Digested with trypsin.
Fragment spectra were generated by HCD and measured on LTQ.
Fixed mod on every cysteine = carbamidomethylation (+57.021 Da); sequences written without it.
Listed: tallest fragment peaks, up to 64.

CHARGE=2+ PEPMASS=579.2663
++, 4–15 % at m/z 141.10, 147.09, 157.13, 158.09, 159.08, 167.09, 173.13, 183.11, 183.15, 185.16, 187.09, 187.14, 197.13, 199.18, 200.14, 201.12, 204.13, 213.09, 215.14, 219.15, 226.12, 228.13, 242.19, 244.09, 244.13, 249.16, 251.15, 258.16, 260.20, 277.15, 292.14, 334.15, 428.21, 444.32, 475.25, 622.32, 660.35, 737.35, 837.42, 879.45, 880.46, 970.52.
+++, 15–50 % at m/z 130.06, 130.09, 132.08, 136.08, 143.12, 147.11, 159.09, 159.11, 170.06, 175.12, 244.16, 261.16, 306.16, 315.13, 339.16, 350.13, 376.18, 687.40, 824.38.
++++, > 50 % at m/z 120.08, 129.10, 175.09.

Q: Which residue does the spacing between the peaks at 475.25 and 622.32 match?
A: gap=147.07; residue=phenylalanine (F); residue mass=147.07

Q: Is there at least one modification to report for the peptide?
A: None.

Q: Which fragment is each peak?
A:
y1	147.11
y2	261.16
y3	376.18
y4	475.25
y5	622.32
y6	737.35
y7	824.38
b2	334.15
y1-18	129.10
y1-17	130.09
y2-17	244.13
a2	306.16
int. SDF	350.13
immonium F	120.08
immonium W	159.09

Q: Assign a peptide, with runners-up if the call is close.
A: FWSDFVDNK
How sure: high, 99%
Also possible: none

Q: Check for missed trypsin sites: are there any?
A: Zero missed sites.